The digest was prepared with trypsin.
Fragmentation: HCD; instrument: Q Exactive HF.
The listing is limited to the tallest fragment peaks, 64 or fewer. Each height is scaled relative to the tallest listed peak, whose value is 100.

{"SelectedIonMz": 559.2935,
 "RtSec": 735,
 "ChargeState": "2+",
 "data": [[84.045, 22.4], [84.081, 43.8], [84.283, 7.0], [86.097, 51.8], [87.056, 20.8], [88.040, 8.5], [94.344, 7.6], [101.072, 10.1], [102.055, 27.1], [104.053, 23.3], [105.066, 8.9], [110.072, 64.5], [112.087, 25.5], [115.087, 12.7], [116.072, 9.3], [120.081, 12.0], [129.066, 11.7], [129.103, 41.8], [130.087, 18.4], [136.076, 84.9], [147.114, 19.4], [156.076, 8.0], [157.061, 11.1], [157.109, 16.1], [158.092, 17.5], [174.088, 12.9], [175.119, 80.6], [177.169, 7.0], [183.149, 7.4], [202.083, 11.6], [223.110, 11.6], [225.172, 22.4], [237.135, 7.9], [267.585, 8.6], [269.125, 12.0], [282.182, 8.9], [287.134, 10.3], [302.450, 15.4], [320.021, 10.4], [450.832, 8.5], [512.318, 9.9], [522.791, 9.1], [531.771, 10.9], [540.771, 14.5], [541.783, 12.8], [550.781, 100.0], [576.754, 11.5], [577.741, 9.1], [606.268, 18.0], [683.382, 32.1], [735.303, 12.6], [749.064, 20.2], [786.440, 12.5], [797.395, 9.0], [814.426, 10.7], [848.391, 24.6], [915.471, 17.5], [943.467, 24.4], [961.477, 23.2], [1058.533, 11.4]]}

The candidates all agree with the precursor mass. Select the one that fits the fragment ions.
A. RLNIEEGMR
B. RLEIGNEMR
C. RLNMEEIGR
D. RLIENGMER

D - RLIENGMER. Number of matched b and y ions: 4 for A, 7 for B, 4 for C and 9 for D.

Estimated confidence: 99%
Labelled peaks: 84.045: immonium E-18, 86.097: immonium L/I, 87.056: immonium N, 102.055: immonium E, 104.053: immonium M, 112.087: immonium R-17, 157.109: y1-18, 158.092: y1-17, 175.119: y1, 287.134: y2-17, 512.318: b4, 550.781: p-17^2, 606.268: y5, 683.382: b6, 735.303: y6, 797.395: b7-17, 814.426: b7, 848.391: y7, 915.471: a8, 943.467: b8, 961.477: y8